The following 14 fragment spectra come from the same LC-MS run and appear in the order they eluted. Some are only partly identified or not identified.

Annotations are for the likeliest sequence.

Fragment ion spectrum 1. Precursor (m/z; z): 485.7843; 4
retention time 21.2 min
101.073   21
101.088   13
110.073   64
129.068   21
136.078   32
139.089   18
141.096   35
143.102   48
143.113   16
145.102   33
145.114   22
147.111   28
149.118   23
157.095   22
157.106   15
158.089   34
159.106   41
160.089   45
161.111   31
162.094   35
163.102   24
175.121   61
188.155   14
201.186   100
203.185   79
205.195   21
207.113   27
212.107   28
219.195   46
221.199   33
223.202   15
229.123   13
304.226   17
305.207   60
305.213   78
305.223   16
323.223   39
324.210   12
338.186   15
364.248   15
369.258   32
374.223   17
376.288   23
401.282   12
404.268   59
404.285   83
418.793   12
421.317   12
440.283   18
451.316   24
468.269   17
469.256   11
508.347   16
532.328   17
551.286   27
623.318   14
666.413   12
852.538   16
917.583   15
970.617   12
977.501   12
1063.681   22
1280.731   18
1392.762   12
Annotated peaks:
mz,ion
175.121,y1
917.583,y5
1280.731,y8
404.285,b1
376.288,a1
305.213,cleaved tag
Call: (+304.21)-VQQSFEK(+304.21)PNVR
Certainty: unlikely
Precursor neutral mass: 1939.108 Da

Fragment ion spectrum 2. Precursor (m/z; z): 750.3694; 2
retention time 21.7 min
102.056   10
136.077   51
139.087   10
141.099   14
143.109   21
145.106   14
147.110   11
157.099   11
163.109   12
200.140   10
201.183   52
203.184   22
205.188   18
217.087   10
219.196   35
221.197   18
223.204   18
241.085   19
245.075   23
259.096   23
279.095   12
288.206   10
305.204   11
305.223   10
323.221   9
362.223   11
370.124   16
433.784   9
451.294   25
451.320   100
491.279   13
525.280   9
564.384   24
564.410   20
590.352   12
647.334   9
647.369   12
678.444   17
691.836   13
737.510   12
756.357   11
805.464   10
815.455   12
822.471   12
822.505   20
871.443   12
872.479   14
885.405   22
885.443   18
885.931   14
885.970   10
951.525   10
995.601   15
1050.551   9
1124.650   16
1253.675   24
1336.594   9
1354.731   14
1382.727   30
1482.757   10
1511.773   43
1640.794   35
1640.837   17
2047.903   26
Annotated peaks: none made
Call: unassigned
Precursor neutral mass: 1498.724 Da

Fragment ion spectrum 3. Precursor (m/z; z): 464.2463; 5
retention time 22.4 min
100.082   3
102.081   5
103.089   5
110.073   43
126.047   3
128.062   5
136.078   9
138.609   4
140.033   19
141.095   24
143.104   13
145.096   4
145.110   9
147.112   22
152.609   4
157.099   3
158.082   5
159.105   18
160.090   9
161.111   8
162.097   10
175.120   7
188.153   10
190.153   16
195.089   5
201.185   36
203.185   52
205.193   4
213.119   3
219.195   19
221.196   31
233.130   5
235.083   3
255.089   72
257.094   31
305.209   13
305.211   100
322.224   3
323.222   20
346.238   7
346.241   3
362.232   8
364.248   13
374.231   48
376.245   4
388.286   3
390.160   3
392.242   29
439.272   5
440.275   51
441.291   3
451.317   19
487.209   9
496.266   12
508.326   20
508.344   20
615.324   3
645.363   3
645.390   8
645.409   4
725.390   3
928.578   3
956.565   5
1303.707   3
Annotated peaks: none made
Call: unassigned
Precursor neutral mass: 2316.195 Da

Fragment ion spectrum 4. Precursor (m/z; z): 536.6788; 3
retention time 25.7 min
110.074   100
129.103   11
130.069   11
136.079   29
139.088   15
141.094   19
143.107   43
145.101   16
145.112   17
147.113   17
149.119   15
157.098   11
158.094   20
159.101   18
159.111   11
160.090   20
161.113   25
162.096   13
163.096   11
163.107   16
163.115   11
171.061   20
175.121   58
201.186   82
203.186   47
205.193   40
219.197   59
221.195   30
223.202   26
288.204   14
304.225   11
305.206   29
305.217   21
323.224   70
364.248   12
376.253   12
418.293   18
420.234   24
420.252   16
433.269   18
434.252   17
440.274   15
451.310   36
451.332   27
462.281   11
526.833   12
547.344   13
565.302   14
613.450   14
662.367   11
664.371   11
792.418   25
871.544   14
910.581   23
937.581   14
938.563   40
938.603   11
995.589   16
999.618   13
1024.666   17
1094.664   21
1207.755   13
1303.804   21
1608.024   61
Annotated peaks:
mz,ion
175.121,y1
288.204,y2
613.450,y5
995.589,b3
1094.664,b4
1207.755,b5
158.094,y1-NH3
1303.804,b6-NH3
Call: (+304.21)-K(+304.21)EEVLILR
Certainty: likely
Precursor neutral mass: 1607.015 Da

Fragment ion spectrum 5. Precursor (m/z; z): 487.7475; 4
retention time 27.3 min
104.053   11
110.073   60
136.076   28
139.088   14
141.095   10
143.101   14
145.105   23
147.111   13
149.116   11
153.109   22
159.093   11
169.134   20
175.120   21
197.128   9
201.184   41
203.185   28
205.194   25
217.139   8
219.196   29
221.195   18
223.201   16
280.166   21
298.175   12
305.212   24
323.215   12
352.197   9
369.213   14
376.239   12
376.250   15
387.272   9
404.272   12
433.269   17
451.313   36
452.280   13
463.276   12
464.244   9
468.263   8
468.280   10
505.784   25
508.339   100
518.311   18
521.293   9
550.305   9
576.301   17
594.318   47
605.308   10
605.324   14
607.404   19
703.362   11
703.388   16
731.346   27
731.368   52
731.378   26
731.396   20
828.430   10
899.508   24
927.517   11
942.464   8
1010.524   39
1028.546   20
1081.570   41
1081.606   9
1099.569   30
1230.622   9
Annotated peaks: none made
Call: no reliable match
Precursor neutral mass: 1946.961 Da

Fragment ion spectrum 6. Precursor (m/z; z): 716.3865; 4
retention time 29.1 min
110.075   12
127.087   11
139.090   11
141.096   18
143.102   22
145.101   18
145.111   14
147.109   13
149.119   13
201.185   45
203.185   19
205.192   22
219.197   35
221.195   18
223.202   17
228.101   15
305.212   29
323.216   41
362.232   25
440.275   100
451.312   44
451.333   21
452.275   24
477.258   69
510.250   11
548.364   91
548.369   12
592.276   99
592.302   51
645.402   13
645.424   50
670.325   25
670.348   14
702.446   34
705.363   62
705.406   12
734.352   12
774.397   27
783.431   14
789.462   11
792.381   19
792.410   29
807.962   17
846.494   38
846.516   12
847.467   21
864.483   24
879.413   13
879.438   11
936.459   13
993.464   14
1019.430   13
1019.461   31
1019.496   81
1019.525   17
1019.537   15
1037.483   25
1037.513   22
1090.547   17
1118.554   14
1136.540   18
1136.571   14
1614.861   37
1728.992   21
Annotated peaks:
mz,ion
451.312,y1
548.369,y2
645.424,y3
323.216,y3^2+
362.232,b1
477.258,b2
734.352,b4
305.212,cleaved tag
Call: (+304.21)-GDQEAILTQFC(+57.02)VQTPQPPPK(+304.21)
Certainty: possible
Precursor neutral mass: 2861.517 Da

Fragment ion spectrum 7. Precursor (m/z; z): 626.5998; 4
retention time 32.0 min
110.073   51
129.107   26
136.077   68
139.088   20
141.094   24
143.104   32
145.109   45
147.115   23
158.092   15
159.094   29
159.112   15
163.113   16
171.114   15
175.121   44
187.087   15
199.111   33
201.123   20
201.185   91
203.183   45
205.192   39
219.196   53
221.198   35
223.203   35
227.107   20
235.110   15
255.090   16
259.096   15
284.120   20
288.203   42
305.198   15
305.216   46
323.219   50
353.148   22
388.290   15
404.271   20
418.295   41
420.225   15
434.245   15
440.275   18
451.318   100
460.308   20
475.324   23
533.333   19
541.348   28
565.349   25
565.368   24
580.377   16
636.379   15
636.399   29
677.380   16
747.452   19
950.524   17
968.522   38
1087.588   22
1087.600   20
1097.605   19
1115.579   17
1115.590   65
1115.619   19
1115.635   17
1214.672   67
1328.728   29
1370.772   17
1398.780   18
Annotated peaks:
mz,ion
451.318,y1
565.368,y2
636.399,y3
434.245,b4^2+
968.522,b5
1115.590,b6
1214.672,b7
1398.780,b9
1087.600,y8-H2O
636.379,y10-H2O^2+
1370.772,y11-H2O
950.524,b5-H2O
1097.605,b6-H2O
580.377,a2
305.216,cleaved tag
Call: (+304.21)-RFMQTFVLAPEGSVANK(+304.21)
Certainty: probable
Formula: C99[13C]14H183N29[15N]2O30S
Monoisotopic mass: 2502.3878 Da
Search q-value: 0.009
Precursor neutral mass: 2502.370 Da
Order taken from the database: R1-Q4, L8-A9, P10-V14

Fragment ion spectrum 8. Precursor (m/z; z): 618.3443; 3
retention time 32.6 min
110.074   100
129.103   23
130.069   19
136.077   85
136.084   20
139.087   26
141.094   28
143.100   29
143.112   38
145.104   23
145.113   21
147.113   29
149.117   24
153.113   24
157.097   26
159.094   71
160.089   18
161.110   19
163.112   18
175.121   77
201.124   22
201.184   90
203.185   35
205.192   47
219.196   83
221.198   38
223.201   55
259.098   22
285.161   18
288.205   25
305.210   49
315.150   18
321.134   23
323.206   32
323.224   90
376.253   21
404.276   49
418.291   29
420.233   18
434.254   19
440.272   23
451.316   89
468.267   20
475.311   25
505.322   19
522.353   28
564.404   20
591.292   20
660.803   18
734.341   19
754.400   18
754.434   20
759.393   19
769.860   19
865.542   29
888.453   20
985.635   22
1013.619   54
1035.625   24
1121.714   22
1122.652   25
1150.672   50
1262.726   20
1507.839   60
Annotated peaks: none made
Call: no confident match
Precursor neutral mass: 1852.011 Da

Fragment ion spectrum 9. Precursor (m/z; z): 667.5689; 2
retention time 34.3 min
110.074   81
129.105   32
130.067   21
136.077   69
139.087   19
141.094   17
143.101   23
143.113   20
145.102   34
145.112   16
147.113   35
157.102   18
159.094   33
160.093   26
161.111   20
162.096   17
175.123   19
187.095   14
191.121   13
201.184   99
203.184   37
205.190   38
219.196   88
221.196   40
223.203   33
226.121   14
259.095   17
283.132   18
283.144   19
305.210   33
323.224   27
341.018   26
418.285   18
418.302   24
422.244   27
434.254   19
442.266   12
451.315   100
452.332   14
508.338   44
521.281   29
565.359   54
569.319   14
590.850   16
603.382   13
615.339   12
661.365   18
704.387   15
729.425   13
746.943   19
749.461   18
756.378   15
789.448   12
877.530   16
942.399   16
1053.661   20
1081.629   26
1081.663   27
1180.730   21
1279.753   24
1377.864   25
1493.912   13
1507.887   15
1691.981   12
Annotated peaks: none made
Call: unassigned
Precursor neutral mass: 1333.123 Da

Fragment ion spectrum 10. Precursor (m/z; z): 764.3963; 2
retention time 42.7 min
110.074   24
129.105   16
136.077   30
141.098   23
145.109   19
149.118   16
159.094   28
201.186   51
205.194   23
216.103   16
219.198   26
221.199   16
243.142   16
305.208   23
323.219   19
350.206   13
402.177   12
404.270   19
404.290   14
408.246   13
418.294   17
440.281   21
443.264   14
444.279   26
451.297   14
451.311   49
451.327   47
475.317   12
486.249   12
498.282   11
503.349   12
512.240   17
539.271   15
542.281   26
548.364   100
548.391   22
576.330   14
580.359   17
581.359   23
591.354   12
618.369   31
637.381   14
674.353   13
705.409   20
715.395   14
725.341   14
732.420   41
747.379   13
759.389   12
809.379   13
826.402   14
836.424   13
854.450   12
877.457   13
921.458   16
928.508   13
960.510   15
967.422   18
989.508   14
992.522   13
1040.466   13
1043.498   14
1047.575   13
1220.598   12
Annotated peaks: none made
Call: no peptide assigned
Precursor neutral mass: 1526.778 Da

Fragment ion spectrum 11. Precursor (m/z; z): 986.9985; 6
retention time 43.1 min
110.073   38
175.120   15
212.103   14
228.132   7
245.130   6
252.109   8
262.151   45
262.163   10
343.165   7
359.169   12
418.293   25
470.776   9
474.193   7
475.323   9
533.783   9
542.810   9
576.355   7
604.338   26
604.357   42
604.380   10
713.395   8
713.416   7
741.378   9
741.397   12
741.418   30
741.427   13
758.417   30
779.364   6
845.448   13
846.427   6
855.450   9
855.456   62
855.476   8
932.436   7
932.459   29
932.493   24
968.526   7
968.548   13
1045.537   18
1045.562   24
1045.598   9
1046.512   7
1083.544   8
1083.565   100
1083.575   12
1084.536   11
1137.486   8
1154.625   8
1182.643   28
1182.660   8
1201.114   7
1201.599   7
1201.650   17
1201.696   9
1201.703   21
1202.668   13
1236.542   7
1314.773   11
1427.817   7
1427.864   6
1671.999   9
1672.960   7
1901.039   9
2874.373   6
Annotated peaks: none made
Call: no confident match
Precursor neutral mass: 5915.947 Da

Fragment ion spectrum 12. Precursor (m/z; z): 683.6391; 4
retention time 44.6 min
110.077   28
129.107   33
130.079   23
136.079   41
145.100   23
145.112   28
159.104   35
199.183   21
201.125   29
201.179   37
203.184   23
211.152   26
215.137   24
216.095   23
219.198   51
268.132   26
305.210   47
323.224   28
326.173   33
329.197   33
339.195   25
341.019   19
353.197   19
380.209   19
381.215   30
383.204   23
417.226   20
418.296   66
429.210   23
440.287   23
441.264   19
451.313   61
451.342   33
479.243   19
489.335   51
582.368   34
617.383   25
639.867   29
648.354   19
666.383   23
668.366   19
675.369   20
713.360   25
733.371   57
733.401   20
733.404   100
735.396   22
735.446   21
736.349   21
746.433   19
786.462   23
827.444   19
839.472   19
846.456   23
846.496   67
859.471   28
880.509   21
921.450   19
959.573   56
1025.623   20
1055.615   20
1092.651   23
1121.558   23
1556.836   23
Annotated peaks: none made
Call: unassigned
Precursor neutral mass: 2730.527 Da

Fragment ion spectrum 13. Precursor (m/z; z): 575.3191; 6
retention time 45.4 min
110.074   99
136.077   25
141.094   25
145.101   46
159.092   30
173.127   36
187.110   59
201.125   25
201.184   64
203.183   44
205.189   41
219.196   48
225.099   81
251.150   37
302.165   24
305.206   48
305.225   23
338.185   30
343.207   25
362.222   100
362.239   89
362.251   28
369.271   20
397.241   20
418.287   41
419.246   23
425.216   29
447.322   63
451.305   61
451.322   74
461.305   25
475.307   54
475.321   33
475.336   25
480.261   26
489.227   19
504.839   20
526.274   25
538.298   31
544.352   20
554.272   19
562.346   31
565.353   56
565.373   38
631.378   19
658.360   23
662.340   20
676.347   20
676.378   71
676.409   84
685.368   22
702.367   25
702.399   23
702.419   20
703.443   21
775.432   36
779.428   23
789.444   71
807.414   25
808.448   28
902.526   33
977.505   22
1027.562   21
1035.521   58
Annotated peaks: none made
Call: no peptide assigned
Precursor neutral mass: 3445.871 Da

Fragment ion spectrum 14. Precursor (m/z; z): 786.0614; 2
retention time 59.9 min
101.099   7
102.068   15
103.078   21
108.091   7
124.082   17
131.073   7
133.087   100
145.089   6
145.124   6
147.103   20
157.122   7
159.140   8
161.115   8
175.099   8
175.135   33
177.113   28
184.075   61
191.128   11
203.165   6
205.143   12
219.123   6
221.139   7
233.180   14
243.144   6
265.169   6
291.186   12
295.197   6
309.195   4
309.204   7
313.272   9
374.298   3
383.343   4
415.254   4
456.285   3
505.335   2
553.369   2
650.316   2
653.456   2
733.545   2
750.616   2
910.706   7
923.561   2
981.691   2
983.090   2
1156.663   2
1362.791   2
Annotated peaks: none made
Call: unknown
Precursor neutral mass: 1570.108 Da

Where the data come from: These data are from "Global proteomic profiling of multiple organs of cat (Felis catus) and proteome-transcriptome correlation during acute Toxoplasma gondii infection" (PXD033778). The sample material stems from Felis catus. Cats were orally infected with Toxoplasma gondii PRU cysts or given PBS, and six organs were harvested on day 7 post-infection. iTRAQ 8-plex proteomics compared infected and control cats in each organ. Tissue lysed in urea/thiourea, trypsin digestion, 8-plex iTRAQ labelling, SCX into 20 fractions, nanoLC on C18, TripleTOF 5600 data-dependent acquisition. Experimental condition: time: 7 days post-infection. The enzyme used for digestion was trypsin. The instrument was TripleTOF 5600.